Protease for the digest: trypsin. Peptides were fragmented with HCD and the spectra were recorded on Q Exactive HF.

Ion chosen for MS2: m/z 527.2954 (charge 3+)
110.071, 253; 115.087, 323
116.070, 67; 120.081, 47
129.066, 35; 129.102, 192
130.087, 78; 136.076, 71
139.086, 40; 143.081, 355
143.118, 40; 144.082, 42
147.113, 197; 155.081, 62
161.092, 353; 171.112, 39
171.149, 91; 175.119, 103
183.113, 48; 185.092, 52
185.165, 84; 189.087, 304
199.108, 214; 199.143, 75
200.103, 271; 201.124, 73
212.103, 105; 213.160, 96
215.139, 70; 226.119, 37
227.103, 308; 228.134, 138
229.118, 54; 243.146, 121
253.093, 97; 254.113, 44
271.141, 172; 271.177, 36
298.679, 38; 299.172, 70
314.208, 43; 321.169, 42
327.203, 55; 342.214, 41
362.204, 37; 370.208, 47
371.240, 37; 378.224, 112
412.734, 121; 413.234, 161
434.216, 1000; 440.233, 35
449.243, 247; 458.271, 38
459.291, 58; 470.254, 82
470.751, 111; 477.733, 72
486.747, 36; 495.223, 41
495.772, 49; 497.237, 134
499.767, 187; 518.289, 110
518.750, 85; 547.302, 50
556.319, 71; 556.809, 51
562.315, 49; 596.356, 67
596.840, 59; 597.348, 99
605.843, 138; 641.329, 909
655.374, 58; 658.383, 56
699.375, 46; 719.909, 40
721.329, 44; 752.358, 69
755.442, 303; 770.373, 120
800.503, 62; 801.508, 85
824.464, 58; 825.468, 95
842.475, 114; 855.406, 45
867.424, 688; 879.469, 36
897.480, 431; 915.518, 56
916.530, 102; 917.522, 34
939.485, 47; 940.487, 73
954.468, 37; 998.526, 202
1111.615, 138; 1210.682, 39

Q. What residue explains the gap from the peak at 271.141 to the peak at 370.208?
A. A difference of 99.067 is observed; it matches valine (V), residue mass 99.068.

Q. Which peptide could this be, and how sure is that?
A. AAGAVVLTPTHTVSQK
Match probability: 0.90
Other contenders: nothing close

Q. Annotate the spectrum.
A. 110.071 Imm-H | 115.087 a2 | 129.102 y1-H2O | 130.087 y1-NH3 | 143.081 b2 | 147.113 y1 | 200.103 b3 | 228.134 int(GAV) | 243.146 a4 | 271.141 b4 | 299.172 int(AGAV) | 314.208 int(VLT) | 327.203 int(GAVV) | 342.214 a5 | 362.204 y3 | 370.208 b5 | 440.233 y8-H2O²⁺ | 449.243 y8²⁺ | 499.767 y9²⁺ | 547.302 y10-H2O²⁺ | 562.315 y5 | 596.840 y11-H2O²⁺ | 605.843 y11²⁺ | 655.374 y12²⁺ | 699.375 y6 | 879.469 y8-H2O | 897.480 y8 | 998.526 y9 | 1111.615 y10 | 1210.682 y11

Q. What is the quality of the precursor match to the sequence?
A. The theoretical m/z is 527.2983, which gives an error of -5.4 ppm.

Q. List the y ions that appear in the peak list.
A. y1, y3, y5, y6, y8, y9, y10, y11 and y12.

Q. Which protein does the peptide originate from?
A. Fibronectin (SMAX5B_012684, A0A2U9BBN9), residues 275 to 290 (other genes whose proteins hold it: 2).